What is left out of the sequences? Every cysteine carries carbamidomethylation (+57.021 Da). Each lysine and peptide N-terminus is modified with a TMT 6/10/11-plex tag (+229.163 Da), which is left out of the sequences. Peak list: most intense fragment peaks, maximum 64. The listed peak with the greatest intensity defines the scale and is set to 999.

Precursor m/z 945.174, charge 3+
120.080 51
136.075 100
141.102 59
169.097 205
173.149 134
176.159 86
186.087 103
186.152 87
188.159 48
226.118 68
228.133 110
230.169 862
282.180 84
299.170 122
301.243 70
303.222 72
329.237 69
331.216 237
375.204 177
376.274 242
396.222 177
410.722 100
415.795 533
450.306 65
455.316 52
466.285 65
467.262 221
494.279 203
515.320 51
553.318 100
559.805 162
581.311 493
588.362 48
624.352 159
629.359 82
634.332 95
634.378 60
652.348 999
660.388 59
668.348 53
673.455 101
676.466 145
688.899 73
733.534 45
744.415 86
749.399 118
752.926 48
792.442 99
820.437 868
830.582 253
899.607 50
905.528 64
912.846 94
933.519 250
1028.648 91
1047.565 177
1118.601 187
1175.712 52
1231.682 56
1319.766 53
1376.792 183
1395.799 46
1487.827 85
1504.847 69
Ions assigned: 376.27 [y1 +K], 733.53 [y2 +K], 830.58 [y3 +P], 415.80 [y3++], 331.22 [b1 +T], 494.28 [b2 +Y], 581.31 [b3 +S], 652.35 [b4 +A], 749.40 [b5 +P], 820.44 [b6 +A], 933.52 [b7 +I], 1047.57 [b8 +N], 1118.60 [b9 +A], 1231.68 [b10 +I], 899.61 [y4-H3PO4], 450.31 [y4-H3PO4++], 1028.65 [y5-H3PO4], 1175.71 [y6-H3PO4], 588.36 [y6-H3PO4++], 1319.77 [y8-H3PO4], 660.39 [y8-H3PO4++], 1376.79 [y9-H3PO4], 688.90 [y9-H3PO4++], 1504.85 [y10-H3PO4], 752.93 [y10-H3PO4++], 634.33 [b4-H2O], 303.22 [a1], 466.29 [a2], 553.32 [a3], 624.35 [a4], 792.44 [a6], 905.53 [a7], 141.10 [internal-AP-CO], 169.10 [internal-AP], 186.09 [internal-NA], 228.13 [internal-IN], 282.18 [internal-PAI], 299.17 [internal-AIN], 396.22 [internal-PAIN], 455.32 [internal-PK], 467.26 [internal-PAINA], 120.08 [imm. F], 136.08 [imm. Y], 230.17 [tag ion]
Peptide call: TYSAPAINAIQGGSFES[Phospho]PKK, very strong
Matched intensity: 82%; Order taken from the database: Q11-S17

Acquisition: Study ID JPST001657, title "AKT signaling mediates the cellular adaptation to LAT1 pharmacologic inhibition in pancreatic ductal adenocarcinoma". Species of origin: Homo sapiens. The proteins had been digested by trypsin. The peptides were measured on Q Exactive.